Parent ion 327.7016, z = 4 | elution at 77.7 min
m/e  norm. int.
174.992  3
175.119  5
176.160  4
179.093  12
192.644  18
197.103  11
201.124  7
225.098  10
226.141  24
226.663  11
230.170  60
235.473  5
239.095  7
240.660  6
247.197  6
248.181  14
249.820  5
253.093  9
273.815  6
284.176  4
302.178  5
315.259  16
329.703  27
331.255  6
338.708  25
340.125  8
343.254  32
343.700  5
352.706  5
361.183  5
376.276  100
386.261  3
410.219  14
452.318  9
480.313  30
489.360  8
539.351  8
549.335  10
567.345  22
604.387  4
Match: [+229.1629]-LHSHDIK[+229.1629]
Confidence: very strong
Competing matches: none
Elemental formula: C53[13C]8H100N14[15N]2O15; Calculated monoisotopic mass: 1306.7763 Da; Precursor error: +0.7 ppm; Intensity explained: 67%; Bonds covered: 6 of 6; From protein: Stromal cell-derived factor 2-like protein 1 (SDF2L1, Q9HCN8); Residues: 53-59; Precursor neutral mass: 1306.777 Da; Stretches of unproven order: none
Peaks accounted for: 376.276: y1, 489.360: y2, 604.387: y3, 343.254: b1, 480.313: b2, 240.660: b2(2+), 567.345: b3, 284.176: b3(2+), 352.706: b4(2+), 235.473: b4(3+), 410.219: b5(2+), 273.815: b5(3+), 549.335: b3-18, 343.700: b4-18(2+), 315.259: a1, 452.318: a2, 539.351: a3, 197.103: internal HS-28, 225.098: internal HS, 253.093: internal HD, 340.125: internal SHD, 230.170: whole tag

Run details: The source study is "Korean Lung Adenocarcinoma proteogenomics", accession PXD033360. Sample organism: Homo sapiens. The sample: material: lung tissue; clinical group: never-smoker lung adenocarcinoma without EGFR or ALK alteration; extract: tryptic peptides, high-pH reversed-phase fraction, global proteome; fraction: 1. Proteins were subjected to digestion with trypsin. Fragmentation was carried out by HCD, with Q Exactive as the instrument.